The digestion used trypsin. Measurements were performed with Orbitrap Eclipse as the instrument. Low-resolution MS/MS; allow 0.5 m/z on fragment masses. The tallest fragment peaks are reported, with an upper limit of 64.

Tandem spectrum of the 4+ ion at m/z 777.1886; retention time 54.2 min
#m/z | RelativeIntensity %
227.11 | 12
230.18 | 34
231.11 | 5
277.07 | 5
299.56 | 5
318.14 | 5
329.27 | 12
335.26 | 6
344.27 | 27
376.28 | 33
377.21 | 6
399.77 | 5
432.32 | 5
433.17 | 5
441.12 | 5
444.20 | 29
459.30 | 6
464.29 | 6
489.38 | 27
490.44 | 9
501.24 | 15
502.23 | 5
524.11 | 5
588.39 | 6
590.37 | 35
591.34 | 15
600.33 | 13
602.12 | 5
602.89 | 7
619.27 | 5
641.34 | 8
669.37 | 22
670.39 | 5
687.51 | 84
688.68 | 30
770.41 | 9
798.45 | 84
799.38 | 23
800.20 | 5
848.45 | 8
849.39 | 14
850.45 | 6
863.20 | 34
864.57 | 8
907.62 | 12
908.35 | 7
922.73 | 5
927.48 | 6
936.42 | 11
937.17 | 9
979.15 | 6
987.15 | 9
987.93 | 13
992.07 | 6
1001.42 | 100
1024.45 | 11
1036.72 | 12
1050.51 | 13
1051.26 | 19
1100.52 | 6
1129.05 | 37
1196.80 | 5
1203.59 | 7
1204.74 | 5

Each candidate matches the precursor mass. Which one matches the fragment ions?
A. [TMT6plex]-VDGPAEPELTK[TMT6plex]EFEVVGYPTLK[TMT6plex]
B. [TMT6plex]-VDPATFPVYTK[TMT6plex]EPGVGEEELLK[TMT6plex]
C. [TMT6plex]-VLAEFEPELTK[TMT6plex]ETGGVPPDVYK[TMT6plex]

[TMT6plex]-VDGPAEPELTK[TMT6plex]EFEVVGYPTLK[TMT6plex], choice A.

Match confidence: 99%
Peak annotations:
* 329.27 = b1
* 344.27 = y4²⁺
* 376.28 = y1
* 377.21 = y1 13C
* 444.20 = b2
* 489.38 = y2
* 490.44 = y2 13C
* 501.24 = b3
* 502.23 = b3 13C
* 590.37 = y3
* 591.34 = y3 13C
* 669.37 = b5
* 670.39 = b5 13C
* 687.51 = y4
* 688.68 = y4 13C
* 770.41 = a6 or y16³⁺
* 798.45 = b6 or b11²⁺
* 863.20 = b12²⁺
* 907.62 = y6
* 927.48 = b13-H2O²⁺
* 936.42 = b13²⁺
* 992.07 = b14-H2O²⁺
* 1001.42 = b14²⁺
* 1024.45 = b8
* 1050.51 = b15²⁺
* 1129.05 = b17²⁺